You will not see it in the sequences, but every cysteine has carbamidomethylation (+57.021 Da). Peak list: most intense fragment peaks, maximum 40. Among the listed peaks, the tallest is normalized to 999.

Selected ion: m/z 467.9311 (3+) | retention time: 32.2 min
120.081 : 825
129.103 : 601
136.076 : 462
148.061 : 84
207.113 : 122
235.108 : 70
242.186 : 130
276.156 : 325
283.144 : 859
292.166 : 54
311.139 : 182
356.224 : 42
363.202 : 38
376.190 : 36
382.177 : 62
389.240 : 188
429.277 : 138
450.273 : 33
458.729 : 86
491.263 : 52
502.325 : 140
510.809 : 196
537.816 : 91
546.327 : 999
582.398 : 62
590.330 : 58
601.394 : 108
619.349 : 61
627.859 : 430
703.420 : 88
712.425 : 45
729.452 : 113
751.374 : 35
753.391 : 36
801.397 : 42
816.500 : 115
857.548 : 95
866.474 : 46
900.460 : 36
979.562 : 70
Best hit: FYAYKQVILKE
Match probability: 99%
Alternative assignments: none found
Modifications: none
Chemical formula: C69H104N14O17
Theoretical neutral mass: 1400.7704 Da
Precursor neutral mass: 1400.771 Da
Order not shown by the fragments: F1-Y2
Peak labels: y1 at 148.061, y2 at 276.156, y3 at 389.240, y4 at 502.325, y5 at 601.394, y6 at 729.452, y7 at 857.548, y7(2+) at 429.277, y8(2+) at 510.809, y9(2+) at 546.327, b2 at 311.139, b3 at 382.177, b6 at 801.397, b7 at 900.460, y6-NH3 at 712.425, y6-H2O(2+) at 356.224, y9-NH3(2+) at 537.816, b10-NH3(2+) at 619.349, a2 at 283.144, int YA-CO at 207.113, int YA at 235.108, int LK at 242.186, int YK at 292.166, int AYK at 363.202, int AYKQ at 491.263, imm. F at 120.081, imm. Y at 136.076

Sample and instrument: The sample: run type: standard. Fragmentation | HCD. Source: synthetic peptides.